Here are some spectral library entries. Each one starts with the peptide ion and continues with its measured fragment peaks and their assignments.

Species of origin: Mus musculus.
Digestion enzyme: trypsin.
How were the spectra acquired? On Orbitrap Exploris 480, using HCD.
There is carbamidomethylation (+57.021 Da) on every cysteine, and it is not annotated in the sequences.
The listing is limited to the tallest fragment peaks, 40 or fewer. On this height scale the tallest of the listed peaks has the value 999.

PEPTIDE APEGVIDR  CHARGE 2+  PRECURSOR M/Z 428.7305
120.081,945 | 129.102,524 | 141.102,312 [a2] | 143.118,90 |
147.113,110 | 169.097,246 [b2] | 175.120,234 [y1] | 199.108,172 |
207.113,179 | 209.092,103 | 226.119,201 | 227.102,180 |
244.130,121 | 265.140,116 | 290.147,67 [y2] | 359.158,171 |
371.234,100 | 379.185,68 | 380.182,110 | 384.206,79 [y7-H2O(2+)] |
393.212,995 [y7(2+)] | 403.230,141 [y3] | 420.239,101 | 492.268,74 |
493.267,83 | 498.341,999 | 502.299,64 [y4] | 529.273,75 |
559.321,634 [y5] | 586.293,232 | 603.308,66 | 604.299,103 |
613.367,469 | 621.327,126 | 670.351,90 [y6-H2O] | 685.362,81 |
688.364,772 [y6] | 707.360,111 | 708.357,375 | 785.419,89 [y7]
Reliability: 99%

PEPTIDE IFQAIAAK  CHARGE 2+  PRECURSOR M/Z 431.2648
110.072,88 | 120.081,999 [Imm-F] | 129.102,661 [y1-H2O] | 130.086,142 [y1-NH3] |
136.076,78 | 143.118,204 | 147.113,460 [y1] | 175.119,99 |
200.104,79 [QA internal] | 218.151,142 [y2] | 227.103,85 | 228.134,146 |
233.165,960 [a2] | 256.166,95 [AIA internal] | 261.127,84 | 261.160,148 [b2] |
276.130,141 | 289.187,405 [y3] | 292.181,79 | 294.181,83 |
313.191,116 | 347.173,173 [FQA internal] | 366.204,118 | 367.198,143 |
373.209,506 | 375.169,87 | 398.731,93 | 402.273,155 [y4] |
460.257,110 [b4] | 473.310,487 [y5] | 486.293,207 | 569.330,120 |
583.356,163 | 584.342,382 [y6-NH3] | 601.368,858 [y6] | 619.346,322 |
633.328,563 | 650.352,81 | 747.425,140 | 748.436,963 [y7]
Reliability: 99%